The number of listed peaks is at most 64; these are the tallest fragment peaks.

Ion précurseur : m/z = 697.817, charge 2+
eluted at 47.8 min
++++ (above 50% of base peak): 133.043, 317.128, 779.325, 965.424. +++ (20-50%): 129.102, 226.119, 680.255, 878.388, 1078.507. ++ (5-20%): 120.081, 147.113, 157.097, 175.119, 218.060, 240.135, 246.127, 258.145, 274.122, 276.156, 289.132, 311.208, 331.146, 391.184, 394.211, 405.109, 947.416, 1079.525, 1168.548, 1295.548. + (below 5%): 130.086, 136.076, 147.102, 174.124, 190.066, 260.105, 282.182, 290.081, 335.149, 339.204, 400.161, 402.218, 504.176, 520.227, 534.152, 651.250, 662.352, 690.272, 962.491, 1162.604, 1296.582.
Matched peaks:
mz,ion
147.11,y1 +K
276.16,y2 +E
391.18,y3 +D
520.23,y4 +E
680.26,y5 +C[Carbamidomethyl]
779.33,y6 +V
878.39,y7 +V
965.42,y8 +S
1078.51,y9 +L
1295.55,y11 +GC[Carbamidomethyl]
157.10,b2 +VG
317.13,b3 +C[Carbamidomethyl]
130.09,y1-NH3
258.15,y2-H2O
947.42,y8-H2O
129.10,a2
289.13,a3
190.07,int. GC[Carbamidomethyl]-CO
218.06,int. GC[Carbamidomethyl]
246.13,int. C[Carbamidomethyl]L-CO
260.11,int. VC[Carbamidomethyl]
274.12,int. C[Carbamidomethyl]L
290.08,int. C[Carbamidomethyl]E
331.15,int. GC[Carbamidomethyl]L
405.11,int. C[Carbamidomethyl]ED
504.18,int. VC[Carbamidomethyl]ED
534.15,int. C[Carbamidomethyl]EDE
133.04,C(cam) immonium
First choice: VGC[Carbamidomethyl]LSVVC[Carbamidomethyl]EDEK
Posterior probability: 0.99
Mods: carbamidomethylation on C3 and carbamidomethylation on C8 | Bond coverage: 11 of 11 | Precursor neutral mass: 1393.619 Da | Order not fixed by the main ion series: none

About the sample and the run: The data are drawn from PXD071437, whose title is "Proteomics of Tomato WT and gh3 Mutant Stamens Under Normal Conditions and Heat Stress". Origin (species): Solanum lycopersicum. Stamens ground, lysed in SDT buffer, FASP tryptic digestion, nano-UPLC coupled to Q Exactive Plus orbitrap mass spectrometer. The sample: strain: Micro-Tom; material: stamens from 10 mm floral buds. Digestion was done with trypsin.